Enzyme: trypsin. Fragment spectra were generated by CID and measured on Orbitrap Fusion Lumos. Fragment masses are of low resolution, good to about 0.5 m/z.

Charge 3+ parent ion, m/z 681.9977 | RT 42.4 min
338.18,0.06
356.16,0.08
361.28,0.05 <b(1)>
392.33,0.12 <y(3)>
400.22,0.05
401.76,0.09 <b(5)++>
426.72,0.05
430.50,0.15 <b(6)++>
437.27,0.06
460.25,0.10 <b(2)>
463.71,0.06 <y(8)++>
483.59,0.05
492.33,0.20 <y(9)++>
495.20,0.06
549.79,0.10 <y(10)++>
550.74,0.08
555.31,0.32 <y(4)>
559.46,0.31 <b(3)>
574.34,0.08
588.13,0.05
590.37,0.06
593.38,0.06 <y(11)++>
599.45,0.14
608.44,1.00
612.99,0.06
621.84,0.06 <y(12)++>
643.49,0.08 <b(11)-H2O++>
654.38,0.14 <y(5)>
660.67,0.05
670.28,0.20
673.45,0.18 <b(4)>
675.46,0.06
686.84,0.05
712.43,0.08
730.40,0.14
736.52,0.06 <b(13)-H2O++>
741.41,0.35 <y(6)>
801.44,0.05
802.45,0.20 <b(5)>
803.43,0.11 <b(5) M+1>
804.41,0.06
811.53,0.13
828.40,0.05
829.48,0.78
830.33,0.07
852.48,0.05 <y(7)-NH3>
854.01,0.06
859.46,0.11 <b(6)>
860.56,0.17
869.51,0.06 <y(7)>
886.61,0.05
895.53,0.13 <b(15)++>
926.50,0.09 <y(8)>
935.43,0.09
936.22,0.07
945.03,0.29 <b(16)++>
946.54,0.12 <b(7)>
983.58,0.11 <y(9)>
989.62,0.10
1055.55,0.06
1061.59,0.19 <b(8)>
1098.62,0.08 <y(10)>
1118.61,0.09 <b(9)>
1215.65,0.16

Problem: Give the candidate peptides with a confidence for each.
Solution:
#1 (tmt)-MVVNEGSDGGQSVYHVH - 99%

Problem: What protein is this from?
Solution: Adenosine 5'-monophosphoramidase HINT1 (HINT1, P49773), residues 96 to 112.

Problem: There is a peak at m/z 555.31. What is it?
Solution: The annotation at m/z 555.31 is y(4), which stands for the last 4 residues (YHVH), charge 1+.

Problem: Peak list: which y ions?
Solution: y3, y4, y5, y6, y7, y8, y9, y10, y11 and y12.

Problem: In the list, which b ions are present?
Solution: b1, b2, b3, b4, b5, b6, b7, b8, b9, b15 and b16.